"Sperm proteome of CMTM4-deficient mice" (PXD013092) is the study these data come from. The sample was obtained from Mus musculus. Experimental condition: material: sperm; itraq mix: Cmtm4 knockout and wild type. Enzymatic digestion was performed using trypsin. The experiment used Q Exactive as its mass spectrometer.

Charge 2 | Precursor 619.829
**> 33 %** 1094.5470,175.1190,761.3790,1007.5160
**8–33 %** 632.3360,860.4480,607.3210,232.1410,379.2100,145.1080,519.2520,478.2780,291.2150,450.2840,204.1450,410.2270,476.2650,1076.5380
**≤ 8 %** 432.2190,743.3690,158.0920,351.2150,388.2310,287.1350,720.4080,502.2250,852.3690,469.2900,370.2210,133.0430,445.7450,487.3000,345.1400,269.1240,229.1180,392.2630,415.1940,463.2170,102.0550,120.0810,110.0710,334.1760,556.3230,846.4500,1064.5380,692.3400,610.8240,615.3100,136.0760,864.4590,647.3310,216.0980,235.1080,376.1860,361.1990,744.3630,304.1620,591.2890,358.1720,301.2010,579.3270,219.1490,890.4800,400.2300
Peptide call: [iTRAQ4plex]-SFVELSGAER, secure, 99%
PTMs: an iTRAQ 4-plex tag on the N-terminus; Formula: C51[13C]3H87N14[15N]O18; Share of listed intensity explained: 65%; Bonds covered: 9 of 9; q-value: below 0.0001; Source protein: Nuclear pore complex protein Nup160 (Nup160, Q9Z0W3); Residues: 10-19; Precursor neutral mass: 1237.643 Da; Residues the ladder does not order: none
Labelled peaks:
* 175.1190 = y1
* 761.3790 = y7
* 1007.5160 = y9
* 632.3360 = y6
* 860.4480 = y8
* 607.3210 = b4
* 232.1410 = b1
* 379.2100 = b2
* 145.1080 = tag ion
* 519.2520 = y5
* 478.2780 = b3
* 450.2840 = a3
* 204.1450 = a1
* 432.2190 = y4
* 743.3690 = y7-18
* 158.0920 = y1-17
* 351.2150 = a2
* 287.1350 = y2-17
* 720.4080 = b5
* 502.2250 = y5-17
* 345.1400 = int(SGAE)
* 229.1180 = int(VE)
* 415.1940 = y4-17
* 102.0550 = immonium E
* 120.0810 = immonium F
* 846.4500 = b7-18
* 1064.5380 = b9
* 610.8240 = precursor-18^2+
* 615.3100 = y6-17
* 864.4590 = b7
* 216.0980 = int(SGA)
* 376.1860 = int(FVE)
* 361.1990 = b2-18
* 304.1620 = y2
* 358.1720 = y3-17
* 579.3270 = a4